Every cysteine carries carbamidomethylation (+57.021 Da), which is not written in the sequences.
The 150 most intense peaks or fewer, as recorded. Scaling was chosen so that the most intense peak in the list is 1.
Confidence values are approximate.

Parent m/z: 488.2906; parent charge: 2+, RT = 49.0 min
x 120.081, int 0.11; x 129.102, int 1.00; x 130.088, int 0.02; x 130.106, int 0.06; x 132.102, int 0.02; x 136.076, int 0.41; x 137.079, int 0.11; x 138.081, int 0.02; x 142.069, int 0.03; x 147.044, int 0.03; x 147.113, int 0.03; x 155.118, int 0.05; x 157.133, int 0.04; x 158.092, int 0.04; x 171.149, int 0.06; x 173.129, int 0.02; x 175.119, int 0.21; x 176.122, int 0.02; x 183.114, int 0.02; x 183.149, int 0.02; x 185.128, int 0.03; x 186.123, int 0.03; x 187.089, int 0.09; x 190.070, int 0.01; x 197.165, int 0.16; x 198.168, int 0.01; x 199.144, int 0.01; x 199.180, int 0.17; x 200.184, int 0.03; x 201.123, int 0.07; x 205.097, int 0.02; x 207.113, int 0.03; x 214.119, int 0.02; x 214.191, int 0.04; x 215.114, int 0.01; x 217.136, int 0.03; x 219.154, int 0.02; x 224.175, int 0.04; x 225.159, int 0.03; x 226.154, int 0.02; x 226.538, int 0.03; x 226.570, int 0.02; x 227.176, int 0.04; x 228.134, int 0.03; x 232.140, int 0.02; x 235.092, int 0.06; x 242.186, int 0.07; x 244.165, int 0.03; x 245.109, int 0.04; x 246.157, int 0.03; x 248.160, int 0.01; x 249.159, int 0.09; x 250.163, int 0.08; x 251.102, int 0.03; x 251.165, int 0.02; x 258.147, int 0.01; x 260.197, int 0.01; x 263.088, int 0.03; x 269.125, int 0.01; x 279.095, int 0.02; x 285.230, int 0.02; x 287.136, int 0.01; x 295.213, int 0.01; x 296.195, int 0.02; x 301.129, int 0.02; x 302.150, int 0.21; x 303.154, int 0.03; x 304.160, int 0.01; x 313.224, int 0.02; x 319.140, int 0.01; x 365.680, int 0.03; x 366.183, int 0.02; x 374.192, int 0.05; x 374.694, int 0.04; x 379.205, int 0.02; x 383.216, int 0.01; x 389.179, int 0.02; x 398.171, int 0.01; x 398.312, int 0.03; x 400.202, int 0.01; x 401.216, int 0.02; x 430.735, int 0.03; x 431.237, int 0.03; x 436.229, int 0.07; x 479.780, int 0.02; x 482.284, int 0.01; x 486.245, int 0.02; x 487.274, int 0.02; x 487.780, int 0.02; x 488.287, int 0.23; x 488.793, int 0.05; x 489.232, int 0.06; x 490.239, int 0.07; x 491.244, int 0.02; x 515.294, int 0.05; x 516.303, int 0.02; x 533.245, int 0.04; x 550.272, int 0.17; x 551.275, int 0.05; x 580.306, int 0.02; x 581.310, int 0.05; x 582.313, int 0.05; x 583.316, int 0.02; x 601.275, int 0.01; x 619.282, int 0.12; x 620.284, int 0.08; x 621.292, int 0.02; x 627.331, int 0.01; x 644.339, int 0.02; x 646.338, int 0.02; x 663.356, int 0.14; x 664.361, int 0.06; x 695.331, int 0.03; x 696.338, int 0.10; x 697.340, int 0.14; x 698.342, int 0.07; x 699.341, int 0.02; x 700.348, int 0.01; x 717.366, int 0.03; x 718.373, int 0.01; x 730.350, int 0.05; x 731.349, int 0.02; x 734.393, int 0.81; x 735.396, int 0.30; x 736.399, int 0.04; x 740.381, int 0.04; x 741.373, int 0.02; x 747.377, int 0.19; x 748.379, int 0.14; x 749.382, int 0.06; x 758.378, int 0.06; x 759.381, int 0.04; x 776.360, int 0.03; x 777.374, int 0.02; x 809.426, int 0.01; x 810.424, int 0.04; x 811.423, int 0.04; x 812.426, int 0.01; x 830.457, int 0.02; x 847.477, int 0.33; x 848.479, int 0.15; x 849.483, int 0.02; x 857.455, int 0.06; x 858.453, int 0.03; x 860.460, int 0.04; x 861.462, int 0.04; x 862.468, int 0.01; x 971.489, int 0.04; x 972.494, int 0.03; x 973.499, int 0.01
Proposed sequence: KIAINGFGR, 0.99
PTMs: none | Calculated monoisotopic mass: 974.5661 Da | Share of listed intensity explained: 35% | Backbone bonds with an ion: 8 of 8 | Source protein: Glyceraldehyde-3-phosphate dehydrogenase (Ferpe_0274, H9UA72) | Position in protein: 2-10 | Order not shown by the fragments: none
Peak annotations: 734.39 (y7+), 847.48 (y8+), 735.40 (y7+ M+1), 488.29 (prec++), 175.12 (y1+), 550.27 (y5+), 848.48 (y8+ M+1), 663.36 (y6+), 120.08 (imm F), 242.19 (b2+), 436.23 (y4+), 664.36 (y6+ M+1), 488.79 (prec++ M+1), 551.28 (y5+ M+1), 214.19 (a2+), 224.18 (b2-H2O+), 533.25 (y5-NH3+), 158.09 (y1-NH3+), 736.40 (y7+ M+2), 225.16 (b2-NH3+), 717.37 (y7-NH3+), 176.12 (y1+ M+1), 479.78 (prec-NH3++), 313.22 (b3+), 849.48 (y8+ M+2), 379.21 (y3+), 296.20 (b3-NH3+), 285.23 (a3+), 232.14 (y2+), 830.46 (y8-NH3+), 319.14 (int NGF), 718.37 (y7-NH3+ M+1), 295.21 (b3-H2O+), 215.11 (y2-NH3+)

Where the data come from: Organism of origin: Fervidobacterium pennivorans DSM 9078. Conditions of this sample: strain: DSM 9078; genome: CP003260. Protein digestion was performed with trypsin. Instrument = Orbitrap Exploris 480.